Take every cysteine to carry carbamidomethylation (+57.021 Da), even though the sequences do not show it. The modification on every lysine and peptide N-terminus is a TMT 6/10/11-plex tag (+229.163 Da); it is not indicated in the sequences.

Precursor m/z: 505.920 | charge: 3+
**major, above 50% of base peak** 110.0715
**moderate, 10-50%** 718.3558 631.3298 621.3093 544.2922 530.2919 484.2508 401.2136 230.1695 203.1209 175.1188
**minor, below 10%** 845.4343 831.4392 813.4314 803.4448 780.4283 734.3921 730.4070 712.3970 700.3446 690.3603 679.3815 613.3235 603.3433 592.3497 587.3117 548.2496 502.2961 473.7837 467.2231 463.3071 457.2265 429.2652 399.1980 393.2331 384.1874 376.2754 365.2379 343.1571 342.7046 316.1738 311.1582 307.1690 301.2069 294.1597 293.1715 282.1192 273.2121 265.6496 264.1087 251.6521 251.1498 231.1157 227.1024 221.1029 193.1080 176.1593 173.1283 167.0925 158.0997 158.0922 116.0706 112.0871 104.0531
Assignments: y1 (175.1188), y3 (401.2136), y4 (548.2496), y5++ (343.1571), b1 (301.2069), b2 (429.2652), b3 (544.2922), b4 (631.3298), b5 (718.3558), b6 (831.4392), y1-NH3 (158.0922), y3-NH3 (384.1874), y4-CH4SO (484.2508), y5-CH4SO (621.3093), y5-CH4SO++ (311.1582), y6-CH4SO (734.3921), b5-H2O (700.3446), b6-H2O (813.4314), a1 (273.2121), a5 (690.3603), a6 (803.4448), internal PE (227.1024), internal LH (251.1498), imm. M (104.0531), imm. H (110.0715), imm. R-NH3 (112.0871), tag ion (230.1695)
Rank 1: AQDSSLHM(+15.99)PER (confidence 0.99)
Mods: oxidation on M8
Chemical formula: C59[13C]4H103N18[15N]O22S
Theoretical neutral mass: 1514.7350 Da
Intensity explained: 67%
Cleavages seen: 9 of 10
From protein: Myb-binding protein 1A (MYBBP1A, Q9BQG0)
Taxon: Homo sapiens

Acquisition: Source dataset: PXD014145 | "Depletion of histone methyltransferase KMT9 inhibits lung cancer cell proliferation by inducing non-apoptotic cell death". The sample analysed here came from Homo sapiens. Cells lysed in RapiGest/HEPES, reduced (DTT), alkylated (iodoacetamide), two-step trypsin digestion, iST desalting, TMT-10plex labelling, high-pH reversed-phase fractionation; nanoLC C18 on Q Exactive Plus, DDA top-10. Digested with trypsin. The technique used to fragment the peptides was HCD.